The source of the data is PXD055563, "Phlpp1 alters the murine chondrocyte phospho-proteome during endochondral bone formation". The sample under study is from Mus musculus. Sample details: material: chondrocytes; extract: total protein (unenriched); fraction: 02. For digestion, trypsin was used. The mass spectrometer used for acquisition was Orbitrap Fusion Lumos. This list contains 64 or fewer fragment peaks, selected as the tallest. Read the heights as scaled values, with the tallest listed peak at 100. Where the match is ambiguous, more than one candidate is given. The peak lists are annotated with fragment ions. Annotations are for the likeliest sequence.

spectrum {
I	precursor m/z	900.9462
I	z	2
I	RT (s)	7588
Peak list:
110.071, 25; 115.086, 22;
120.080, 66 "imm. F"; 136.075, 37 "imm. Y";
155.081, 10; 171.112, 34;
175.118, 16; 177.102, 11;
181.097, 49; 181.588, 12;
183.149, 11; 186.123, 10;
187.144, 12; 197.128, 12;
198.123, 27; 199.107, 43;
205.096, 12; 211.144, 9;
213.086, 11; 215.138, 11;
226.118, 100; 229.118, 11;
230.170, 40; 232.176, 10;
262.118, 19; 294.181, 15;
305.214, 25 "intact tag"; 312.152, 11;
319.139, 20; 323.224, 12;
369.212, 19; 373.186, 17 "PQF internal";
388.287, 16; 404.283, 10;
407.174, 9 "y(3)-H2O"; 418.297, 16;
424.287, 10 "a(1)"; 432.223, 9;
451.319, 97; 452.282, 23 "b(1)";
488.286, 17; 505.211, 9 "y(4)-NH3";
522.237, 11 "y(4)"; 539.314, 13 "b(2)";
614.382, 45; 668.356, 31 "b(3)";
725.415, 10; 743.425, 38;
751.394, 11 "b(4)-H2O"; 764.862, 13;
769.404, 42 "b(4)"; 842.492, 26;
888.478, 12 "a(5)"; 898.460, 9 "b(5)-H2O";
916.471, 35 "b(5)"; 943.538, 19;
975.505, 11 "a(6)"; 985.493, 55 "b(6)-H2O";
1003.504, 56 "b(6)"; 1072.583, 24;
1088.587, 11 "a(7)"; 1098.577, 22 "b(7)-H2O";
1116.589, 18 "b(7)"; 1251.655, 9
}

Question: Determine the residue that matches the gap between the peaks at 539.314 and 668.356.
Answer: For a gap of 129.042, the match is glutamate (E), with residue mass 129.043.

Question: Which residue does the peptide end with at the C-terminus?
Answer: M, that is, methionine.

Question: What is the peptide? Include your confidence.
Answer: [+304.2071]-FSETFSLYPQFM
Estimated confidence: 0.99

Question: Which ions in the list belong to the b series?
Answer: b1, b2, b3, b4, b5, b6 and b7.